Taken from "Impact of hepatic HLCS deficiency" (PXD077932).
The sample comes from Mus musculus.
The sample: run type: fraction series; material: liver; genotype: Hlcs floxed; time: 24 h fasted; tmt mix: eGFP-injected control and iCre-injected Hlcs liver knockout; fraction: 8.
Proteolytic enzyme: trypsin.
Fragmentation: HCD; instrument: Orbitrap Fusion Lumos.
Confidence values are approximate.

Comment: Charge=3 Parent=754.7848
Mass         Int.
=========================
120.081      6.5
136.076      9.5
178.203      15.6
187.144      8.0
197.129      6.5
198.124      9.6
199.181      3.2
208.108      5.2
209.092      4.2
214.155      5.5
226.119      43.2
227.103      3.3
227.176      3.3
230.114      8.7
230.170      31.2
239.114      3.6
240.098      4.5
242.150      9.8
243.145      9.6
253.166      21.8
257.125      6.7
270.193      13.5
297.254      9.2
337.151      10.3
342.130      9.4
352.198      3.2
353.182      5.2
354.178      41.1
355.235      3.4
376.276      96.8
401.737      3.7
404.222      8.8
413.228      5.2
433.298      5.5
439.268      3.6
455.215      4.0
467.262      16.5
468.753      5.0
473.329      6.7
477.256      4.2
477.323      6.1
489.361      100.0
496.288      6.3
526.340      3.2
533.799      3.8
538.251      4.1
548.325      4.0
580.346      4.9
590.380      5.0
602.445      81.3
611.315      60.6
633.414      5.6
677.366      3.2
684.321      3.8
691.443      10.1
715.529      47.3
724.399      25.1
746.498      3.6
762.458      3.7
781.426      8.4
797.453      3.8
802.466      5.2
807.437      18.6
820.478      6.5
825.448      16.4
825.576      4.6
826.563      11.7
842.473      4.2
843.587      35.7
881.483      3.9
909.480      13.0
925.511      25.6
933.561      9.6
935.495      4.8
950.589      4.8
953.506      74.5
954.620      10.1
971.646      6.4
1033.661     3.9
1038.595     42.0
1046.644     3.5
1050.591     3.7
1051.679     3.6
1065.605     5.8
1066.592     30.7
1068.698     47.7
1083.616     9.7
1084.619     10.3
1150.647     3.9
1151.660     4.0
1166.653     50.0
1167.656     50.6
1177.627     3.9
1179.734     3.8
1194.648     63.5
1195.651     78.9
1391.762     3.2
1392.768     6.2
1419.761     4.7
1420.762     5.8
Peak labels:
m/z 376.276: y1 +K(+229.16)
m/z 489.361: y2 +L
m/z 602.445: y3 +L
m/z 715.529: y4 +L
m/z 843.587: y5 +Q
m/z 971.646: y6 +Q
m/z 1068.698: y7 +P
m/z 270.193: b2 +LR
m/z 496.288: b4 +PE
m/z 611.315: b5 +D
m/z 724.399: b6 +I
m/z 825.448: b7 +T
m/z 413.228: b7++
m/z 953.506: b8 +Q
m/z 477.256: b8++
m/z 1066.592: b9 +I
m/z 533.799: b9++
m/z 1194.648: b10 +Q
m/z 1419.761: b12 +PQ
m/z 826.563: y5-NH3
m/z 954.620: y6-NH3
m/z 1051.679: y7-NH3
m/z 526.340: y7-NH3++
m/z 1179.734: y8-NH3
m/z 253.166: b2-NH3
m/z 807.437: b7-H2O
m/z 404.222: b7-H2O++
m/z 935.495: b8-H2O
m/z 1177.627: b10-NH3
m/z 797.453: a7
m/z 925.511: a8
m/z 1038.595: a9
m/z 1166.653: a10
m/z 1391.762: a12
m/z 198.124: internal QP-CO
m/z 199.181: internal LL-CO
m/z 209.092: internal PE-H2O
m/z 214.155: internal QI-CO
m/z 226.119: internal QP
m/z 227.103: internal PE
m/z 227.176: internal LL
m/z 230.114: internal TQ
m/z 242.150: internal QI
m/z 257.125: internal QQ
m/z 342.130: internal PED
m/z 354.178: internal QPQ
m/z 355.235: internal QLL
m/z 455.215: internal PEDI
m/z 467.262: internal QIQP
m/z 580.346: internal PQQLL
m/z 684.321: internal PEDITQ
m/z 230.170: whole tag
m/z 1167.656: a10 isotope
m/z 1195.651: b10 isotope
m/z 1420.762: b12 isotope
Potential peptides:
1) LRPEDITQIQPQQLLLK(+229.16) [secure]
Modified residues: a TMT 6/10/11-plex tag on K17; Precursor mass error: +0.7 ppm; Share of listed intensity explained: 82%; Bonds covered: 14 of 16; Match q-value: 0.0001; Source protein: Integrin beta-1 (Itgb1, P09055); Residues: 106-122; Taxon: Mus musculus